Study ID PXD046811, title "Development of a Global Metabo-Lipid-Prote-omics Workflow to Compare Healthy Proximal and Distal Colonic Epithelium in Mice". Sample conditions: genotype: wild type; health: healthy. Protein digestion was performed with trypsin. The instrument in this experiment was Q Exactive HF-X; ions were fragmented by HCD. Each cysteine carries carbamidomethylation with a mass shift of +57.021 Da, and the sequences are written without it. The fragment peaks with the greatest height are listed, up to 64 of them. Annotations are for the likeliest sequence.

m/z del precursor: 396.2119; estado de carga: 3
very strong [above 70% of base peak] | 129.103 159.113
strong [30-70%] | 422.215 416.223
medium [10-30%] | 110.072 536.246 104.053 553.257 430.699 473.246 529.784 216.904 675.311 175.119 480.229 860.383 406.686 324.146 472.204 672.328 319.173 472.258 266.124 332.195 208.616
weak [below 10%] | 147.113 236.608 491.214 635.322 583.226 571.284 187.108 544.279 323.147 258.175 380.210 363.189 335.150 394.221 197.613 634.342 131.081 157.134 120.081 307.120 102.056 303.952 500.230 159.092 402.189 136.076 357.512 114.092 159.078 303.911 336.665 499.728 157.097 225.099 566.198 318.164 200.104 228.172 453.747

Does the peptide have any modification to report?
None to report.

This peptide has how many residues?
A total of 10 residues.

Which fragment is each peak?
175.12	y1
335.15	y2
472.20	y3
236.61	y3^2
571.28	y4
672.33	y5
336.67	y5^2
402.19	y6^2
860.38	y7
430.70	y7^2
480.23	y8^2
544.28	y9^2
363.19	y9^3
228.17	b2
104.05	imm. M
110.07	imm. H

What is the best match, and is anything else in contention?
VKVGMTVHCR (confident)